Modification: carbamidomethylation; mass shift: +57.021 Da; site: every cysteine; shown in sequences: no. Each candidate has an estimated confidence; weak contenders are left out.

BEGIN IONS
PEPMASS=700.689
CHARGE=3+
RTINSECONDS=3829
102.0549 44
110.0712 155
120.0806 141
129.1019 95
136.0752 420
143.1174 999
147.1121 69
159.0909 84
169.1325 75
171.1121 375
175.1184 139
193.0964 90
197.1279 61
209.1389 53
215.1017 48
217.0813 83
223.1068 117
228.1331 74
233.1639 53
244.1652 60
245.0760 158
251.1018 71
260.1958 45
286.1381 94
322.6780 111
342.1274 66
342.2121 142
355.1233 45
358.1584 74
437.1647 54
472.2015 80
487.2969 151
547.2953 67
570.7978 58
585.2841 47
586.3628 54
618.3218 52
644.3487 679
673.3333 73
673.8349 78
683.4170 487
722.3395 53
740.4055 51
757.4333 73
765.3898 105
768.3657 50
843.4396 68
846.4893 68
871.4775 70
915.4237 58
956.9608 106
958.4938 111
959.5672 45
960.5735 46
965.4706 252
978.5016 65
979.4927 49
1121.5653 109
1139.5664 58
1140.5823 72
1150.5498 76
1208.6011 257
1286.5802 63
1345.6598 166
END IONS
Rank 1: AVDELNLHSYSNLPSWVR
How sure: 0.99
Formula: C94H142N26O29; Monoisotopic mass: 2099.0436 Da; Bonds covered: 11 of 17; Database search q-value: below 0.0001; Source protein: Dynein heavy chain, cytoplasmic (LOC116299720, A0A6P8I8B9); Precursor neutral mass: 2099.045 Da; Residues the ladder does not order: A1-V2, L5-L7, Y10-S11, S15-V17
Explained peaks:
175.12,y1 +R
547.30,y4 +SWV
644.35,y5 +P
322.68,y5^2+
757.43,y6 +L
871.48,y7 +N
1121.57,y9 +YS
1208.60,y10 +S
1345.66,y11 +H
673.33,y11^2+
843.44,y14^2+ +LNL
965.47,y16^2+ +DE
171.11,b2 +AV
286.14,b3 +D
740.41,y6-17
956.96,y16-17^2+
143.12,a2
215.10,int(VD)
217.08,int(DE-28)
223.11,int(SY-28)
228.13,int(LN)
245.08,int(DE)
251.10,int(SY)
358.16,int(DEL)
472.20,int(DELN)
102.05,immonium E
110.07,immonium H
136.08,immonium Y
159.09,immonium W
673.83,y11^2+ 13C

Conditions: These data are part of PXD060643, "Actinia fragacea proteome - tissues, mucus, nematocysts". Sample organism: Actinia fragacea. Sample details: material: nematocysts; extract: SDT buffer protein extract, trypsin digest. Proteins were cut into peptides with trypsin. Mass spectrometer used: Q Exactive HF.